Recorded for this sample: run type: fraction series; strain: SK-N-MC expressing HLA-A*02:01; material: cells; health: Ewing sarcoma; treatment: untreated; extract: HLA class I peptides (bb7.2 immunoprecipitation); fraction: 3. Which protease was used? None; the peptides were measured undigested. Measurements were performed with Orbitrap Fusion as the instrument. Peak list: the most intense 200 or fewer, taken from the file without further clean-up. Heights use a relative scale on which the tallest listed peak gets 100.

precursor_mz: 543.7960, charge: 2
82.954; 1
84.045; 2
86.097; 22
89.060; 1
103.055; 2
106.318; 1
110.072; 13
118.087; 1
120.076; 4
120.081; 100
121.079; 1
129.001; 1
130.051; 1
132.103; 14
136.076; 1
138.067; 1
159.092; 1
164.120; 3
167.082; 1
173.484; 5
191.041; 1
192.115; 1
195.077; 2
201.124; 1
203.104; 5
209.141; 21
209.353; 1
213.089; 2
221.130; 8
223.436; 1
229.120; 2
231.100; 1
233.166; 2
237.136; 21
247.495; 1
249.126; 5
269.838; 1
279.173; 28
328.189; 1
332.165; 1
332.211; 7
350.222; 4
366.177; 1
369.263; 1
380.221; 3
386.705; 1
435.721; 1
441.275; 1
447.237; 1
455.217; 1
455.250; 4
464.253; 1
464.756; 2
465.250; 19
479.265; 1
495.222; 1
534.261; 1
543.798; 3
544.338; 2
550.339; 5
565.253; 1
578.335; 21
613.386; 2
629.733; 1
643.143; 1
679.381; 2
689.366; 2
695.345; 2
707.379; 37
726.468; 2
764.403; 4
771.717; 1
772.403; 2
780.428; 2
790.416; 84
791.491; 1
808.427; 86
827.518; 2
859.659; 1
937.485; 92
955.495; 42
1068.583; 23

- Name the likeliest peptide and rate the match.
  HVIDLETFL
How sure: 0.99

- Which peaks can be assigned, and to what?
  84.045 is imm E-H2O | 86.097 is imm L/I | 110.072 is imm H | 120.081 is imm F | 132.103 is y1 | 201.124 is int(ID-CO) | 203.104 is int(ET-CO) | 209.141 is a2 | 213.089 is int(ET-H2O) | 221.130 is int(TF-CO) | 229.120 is int(ID) | 231.100 is int(ET) | 237.136 is b2 | 249.126 is int(TF) | 279.173 is y2 | 328.189 is int(VID) | 332.211 is b3-H2O | 350.222 is b3 | 380.221 is y3 | 441.275 is int(VIDL) | 447.237 is b4-H2O | 465.250 is b4 | 543.798 is precursor++ | 550.339 is a5 | 578.335 is b5 | 679.381 is a6 | 689.366 is b6-H2O | 707.379 is b6 | 780.428 is a7 | 790.416 is b7-H2O | 808.427 is b7 | 937.485 is b8-H2O | 955.495 is b8

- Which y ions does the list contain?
  y1, y2 and y3.